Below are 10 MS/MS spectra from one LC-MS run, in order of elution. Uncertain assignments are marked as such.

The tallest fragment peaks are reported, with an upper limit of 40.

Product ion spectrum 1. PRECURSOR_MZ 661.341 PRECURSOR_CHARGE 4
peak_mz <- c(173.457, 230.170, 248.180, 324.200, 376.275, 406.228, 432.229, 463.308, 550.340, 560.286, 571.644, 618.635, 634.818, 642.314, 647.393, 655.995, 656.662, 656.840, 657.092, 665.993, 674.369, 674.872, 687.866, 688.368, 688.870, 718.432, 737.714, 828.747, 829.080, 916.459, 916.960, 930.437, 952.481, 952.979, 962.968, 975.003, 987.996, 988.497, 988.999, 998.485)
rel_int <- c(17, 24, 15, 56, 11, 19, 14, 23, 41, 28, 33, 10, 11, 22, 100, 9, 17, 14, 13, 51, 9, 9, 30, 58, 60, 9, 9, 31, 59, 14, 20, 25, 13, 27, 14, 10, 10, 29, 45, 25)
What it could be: none found
Precursor neutral mass: 2641.335 Da

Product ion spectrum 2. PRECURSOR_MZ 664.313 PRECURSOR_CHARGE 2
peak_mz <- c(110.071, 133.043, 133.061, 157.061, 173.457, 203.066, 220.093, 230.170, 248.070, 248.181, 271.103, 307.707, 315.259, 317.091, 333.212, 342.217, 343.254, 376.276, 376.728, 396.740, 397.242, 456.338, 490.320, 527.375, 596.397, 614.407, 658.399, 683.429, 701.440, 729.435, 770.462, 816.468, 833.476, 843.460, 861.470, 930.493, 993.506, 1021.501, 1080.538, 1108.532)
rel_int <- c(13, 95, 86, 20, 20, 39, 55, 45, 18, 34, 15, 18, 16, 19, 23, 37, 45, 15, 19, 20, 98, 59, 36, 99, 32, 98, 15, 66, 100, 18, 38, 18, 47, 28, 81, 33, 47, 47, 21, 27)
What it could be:
1) [TMT6plex]-ILASSC[Carbamidomethyl]C[Carbamidomethyl]SSN (0.99)
Formula: C49[13C]4H91N14[15N]O20S2
Precursor neutral mass: 1326.611 Da
Labelled peaks: 133.043 [C(cam) immonium], 133.061 [y1], 203.066 [y2-NH3], 220.093 [y2], 230.170 [intact tag], 248.070 [internal SC[Carbamidomethyl]], 315.259 [a1], 343.254 [b1], 456.338 [b2], 527.375 [b3], 596.397 [b4-H2O], 614.407 [b4], 683.429 [b5-H2O], 701.440 [b5], 833.476 [a6], 843.460 [b6-H2O], 861.470 [b6], 993.506 [a7], 1021.501 [b7], 1080.538 [a8], 1108.532 [b8]

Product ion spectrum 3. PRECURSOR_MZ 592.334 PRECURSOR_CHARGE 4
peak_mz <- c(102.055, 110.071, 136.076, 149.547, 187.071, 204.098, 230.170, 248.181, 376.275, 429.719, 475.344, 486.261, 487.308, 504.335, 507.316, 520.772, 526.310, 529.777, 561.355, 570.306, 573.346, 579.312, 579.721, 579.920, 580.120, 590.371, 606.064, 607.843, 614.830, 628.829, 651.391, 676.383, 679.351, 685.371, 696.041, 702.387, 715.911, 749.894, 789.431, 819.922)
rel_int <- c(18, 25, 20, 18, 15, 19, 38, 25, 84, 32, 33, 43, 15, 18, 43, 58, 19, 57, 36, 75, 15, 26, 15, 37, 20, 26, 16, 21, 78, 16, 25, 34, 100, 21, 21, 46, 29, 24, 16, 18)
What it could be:
1) [TMT6plex]-TIEELEK[TMT6plex]EM[Oxidation]LN[Deamidated]GQK[TMT6plex] (0.99)
Formula: C94[13C]12H179N20[15N]3O34S
Precursor neutral mass: 2365.307 Da
Labelled peaks: 102.055 [E immonium], 230.170 [intact tag], 376.275 [y1], 487.308 [y2-NH3], 504.335 [y2], 561.355 [y3], 573.346 [b3], 651.391 [b7(2+)], 676.383 [y4], 702.387 [b4], 715.911 [b8(2+)], 789.431 [b9(2+)]

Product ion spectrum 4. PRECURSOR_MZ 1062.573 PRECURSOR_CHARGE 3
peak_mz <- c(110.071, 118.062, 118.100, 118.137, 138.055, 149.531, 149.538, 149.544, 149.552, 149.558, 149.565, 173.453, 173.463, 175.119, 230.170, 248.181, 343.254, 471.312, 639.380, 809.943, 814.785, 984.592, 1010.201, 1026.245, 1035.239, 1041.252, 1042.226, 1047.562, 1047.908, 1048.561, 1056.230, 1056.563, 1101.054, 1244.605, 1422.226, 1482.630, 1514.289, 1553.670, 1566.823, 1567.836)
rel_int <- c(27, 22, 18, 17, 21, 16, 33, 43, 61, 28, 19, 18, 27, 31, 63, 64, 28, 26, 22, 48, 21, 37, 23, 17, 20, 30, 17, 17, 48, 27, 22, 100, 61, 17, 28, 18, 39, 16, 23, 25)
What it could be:
1) [TMT6plex]-LQLLTGEHRPEDEEELEK[TMT6plex]ELYR picked at isotope +1 (0.90)
Formula: C134[13C]8H228N34[15N]2O46
Precursor neutral mass: 3184.697 Da (M+1 peak)
Labelled peaks: 110.071 [H immonium], 175.119 [y1], 230.170 [intact tag], 343.254 [b1], 471.312 [b2], 639.380 [b9(2+)], 809.943 [b12(2+)], 984.592 [b7], 1056.230 [p-H2O(3+)], 1056.563 [p-NH3(3+)], 1101.054 [y15(2+)], 1244.605 [y18(2+)], 1566.823 [y10], 1567.836 [y10 isotope]

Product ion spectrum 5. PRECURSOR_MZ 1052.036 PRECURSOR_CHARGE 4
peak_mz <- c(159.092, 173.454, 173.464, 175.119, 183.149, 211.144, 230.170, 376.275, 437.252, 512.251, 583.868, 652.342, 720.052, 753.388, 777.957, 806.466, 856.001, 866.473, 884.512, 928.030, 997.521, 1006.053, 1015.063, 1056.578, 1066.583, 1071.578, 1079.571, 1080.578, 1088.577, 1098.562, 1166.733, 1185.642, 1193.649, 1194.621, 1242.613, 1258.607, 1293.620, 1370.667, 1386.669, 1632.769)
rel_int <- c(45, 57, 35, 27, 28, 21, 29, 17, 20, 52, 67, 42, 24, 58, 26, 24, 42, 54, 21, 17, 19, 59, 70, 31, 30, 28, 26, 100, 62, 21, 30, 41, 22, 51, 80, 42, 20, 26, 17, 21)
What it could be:
1) [TMT6plex]-EHSLIK[TMT6plex]PYQGVGSSSM[Oxidation]PLWDFQGSTMLTSQYVR picked at isotope +1 (0.95)
Formula: C182[13C]8H293N45[15N]2O56S2
Precursor neutral mass: 4204.115 Da (M+1 peak)
Labelled peaks: 159.092 [W immonium], 175.119 [y1], 183.149 [internal PL-CO], 211.144 [internal PL], 230.170 [intact tag], 437.252 [y3], 512.251 [internal PLWD], 583.868 [b6(2+)], 652.342 [y5], 753.388 [y6], 777.957 [b9(2+)], 806.466 [b10(2+)], 856.001 [b11(2+)], 866.473 [y7], 884.512 [b12(2+)], 928.030 [b13(2+)], 997.521 [y8], 1006.053 [b15-H2O(2+)], 1015.063 [b15(2+)], 1079.571 [b16-H2O(2+)], 1088.577 [b16(2+)], 1098.562 [y9], 1166.733 [b6], 1193.649 [b18(2+)], 1242.613 [y11], 1370.667 [y12], 1632.769 [y14]

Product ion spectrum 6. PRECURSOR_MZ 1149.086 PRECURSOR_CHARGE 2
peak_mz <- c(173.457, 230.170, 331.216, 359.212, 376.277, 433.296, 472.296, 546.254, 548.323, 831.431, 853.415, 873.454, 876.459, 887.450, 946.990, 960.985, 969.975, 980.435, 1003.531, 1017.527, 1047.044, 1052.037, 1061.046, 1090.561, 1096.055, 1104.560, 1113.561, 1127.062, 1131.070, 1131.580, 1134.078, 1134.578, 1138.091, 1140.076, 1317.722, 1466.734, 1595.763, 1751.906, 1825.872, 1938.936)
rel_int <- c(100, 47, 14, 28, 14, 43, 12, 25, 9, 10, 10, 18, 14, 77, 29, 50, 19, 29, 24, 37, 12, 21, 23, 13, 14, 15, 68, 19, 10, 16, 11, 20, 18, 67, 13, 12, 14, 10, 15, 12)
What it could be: unknown
Precursor neutral mass: 2296.157 Da

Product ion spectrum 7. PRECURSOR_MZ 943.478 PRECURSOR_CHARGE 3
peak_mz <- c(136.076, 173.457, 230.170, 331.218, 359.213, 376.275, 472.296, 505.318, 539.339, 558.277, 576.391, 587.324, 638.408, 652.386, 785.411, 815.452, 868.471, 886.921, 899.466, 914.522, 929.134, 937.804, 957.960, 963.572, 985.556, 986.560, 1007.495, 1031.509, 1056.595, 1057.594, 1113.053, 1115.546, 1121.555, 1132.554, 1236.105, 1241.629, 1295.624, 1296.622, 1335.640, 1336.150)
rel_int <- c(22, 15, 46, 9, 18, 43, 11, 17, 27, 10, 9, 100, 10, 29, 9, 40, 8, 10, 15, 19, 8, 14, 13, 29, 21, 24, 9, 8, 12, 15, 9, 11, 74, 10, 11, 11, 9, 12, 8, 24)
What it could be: no peptide assigned
Precursor neutral mass: 2827.412 Da

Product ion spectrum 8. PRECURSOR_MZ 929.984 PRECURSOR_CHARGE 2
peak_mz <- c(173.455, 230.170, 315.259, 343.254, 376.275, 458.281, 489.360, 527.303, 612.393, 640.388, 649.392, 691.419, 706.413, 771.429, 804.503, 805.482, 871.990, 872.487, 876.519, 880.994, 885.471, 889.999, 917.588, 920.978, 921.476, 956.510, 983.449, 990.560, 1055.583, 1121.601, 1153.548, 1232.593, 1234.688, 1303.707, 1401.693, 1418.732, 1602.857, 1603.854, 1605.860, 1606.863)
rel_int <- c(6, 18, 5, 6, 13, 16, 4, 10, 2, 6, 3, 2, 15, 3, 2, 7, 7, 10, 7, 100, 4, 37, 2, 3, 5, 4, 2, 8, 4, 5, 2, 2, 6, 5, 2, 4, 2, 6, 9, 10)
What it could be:
1) [TMT6plex]-IDS[Phospho]LMNAVGC[Carbamidomethyl]LK[TMT6plex] (0.99)
Formula: C71[13C]8H138N17[15N]2O25PS2
Precursor neutral mass: 1857.953 Da
Labelled peaks: 230.170 [intact tag], 315.259 [a1], 343.254 [b1], 376.275 [y1], 458.281 [b2], 489.360 [y2], 527.303 [b3-H3PO4], 640.388 [b4-H3PO4], 649.392 [y3], 706.413 [y4], 771.429 [b5-H3PO4], 805.482 [y5], 876.519 [y6], 880.994 [p-H3PO4(2+)], 885.471 [b6-H3PO4], 920.978 [p-H2O(2+)], 921.476 [p-NH3(2+)], 956.510 [b7-H3PO4], 983.449 [b6], 990.560 [y7], 1055.583 [b8-H3PO4], 1121.601 [y8], 1153.548 [b8], 1234.688 [y9], 1303.707 [y10-H3PO4], 1401.693 [y10], 1418.732 [y11-H3PO4]

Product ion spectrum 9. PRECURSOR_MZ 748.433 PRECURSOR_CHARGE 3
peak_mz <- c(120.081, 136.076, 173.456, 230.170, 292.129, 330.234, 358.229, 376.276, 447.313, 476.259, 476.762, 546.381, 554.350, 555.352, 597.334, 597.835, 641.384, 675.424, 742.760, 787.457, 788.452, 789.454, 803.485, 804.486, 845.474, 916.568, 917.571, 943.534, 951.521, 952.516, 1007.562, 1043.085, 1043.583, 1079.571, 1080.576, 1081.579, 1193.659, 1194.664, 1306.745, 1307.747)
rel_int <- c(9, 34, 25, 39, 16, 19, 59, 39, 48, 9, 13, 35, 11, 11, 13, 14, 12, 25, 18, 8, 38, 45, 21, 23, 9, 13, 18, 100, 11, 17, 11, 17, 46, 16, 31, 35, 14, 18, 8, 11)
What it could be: unidentified
Precursor neutral mass: 2242.277 Da

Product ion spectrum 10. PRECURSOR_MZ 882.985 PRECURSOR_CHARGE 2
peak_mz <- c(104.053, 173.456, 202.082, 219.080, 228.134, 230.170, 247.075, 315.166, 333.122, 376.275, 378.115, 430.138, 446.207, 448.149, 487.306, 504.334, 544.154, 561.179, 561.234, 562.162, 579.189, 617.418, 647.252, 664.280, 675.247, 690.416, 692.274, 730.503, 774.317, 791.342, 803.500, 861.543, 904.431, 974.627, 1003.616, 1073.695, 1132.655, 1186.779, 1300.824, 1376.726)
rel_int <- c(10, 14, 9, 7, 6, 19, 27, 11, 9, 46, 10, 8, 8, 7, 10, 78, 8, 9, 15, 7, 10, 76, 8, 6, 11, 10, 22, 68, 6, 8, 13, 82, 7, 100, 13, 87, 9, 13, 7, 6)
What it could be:
1) MDMSNIVLMLIQK[TMT6plex] (0.99)
Formula: C74[13C]4H138N17[15N]O21S3
Precursor neutral mass: 1763.955 Da
Labelled peaks: 104.053 [M immonium], 202.082 [internal SN], 219.080 [a2], 228.134 [internal NI], 230.170 [intact tag], 247.075 [b2], 315.166 [internal SNI], 333.122 [internal MSN], 376.275 [y1], 378.115 [b3], 446.207 [internal MSNI], 448.149 [internal DMSN], 487.306 [y2-NH3], 504.334 [y2], 561.179 [b5-H2O], 562.162 [b5-NH3], 579.189 [b5], 617.418 [y3], 664.280 [a6], 675.247 [b6-NH3], 692.274 [b6], 730.503 [y4], 774.317 [b7-NH3], 791.342 [b7], 861.543 [y5], 904.431 [b8], 974.627 [y6], 1073.695 [y7], 1186.779 [y8], 1300.824 [y9]

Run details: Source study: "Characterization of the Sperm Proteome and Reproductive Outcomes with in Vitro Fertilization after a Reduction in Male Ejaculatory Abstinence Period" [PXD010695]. The sample analysed here came from Homo sapiens. Sperm proteins digested with trypsin; label-free LC-MS/MS proteomics and analysis of lysine modifications (trimethyl, butyryl, propionyl, malonyl). Recorded for this sample: material: sperm from semen; clinical group: normal. Proteins were proteolysed with trypsin. How were the spectra acquired? On Orbitrap Fusion, using HCD.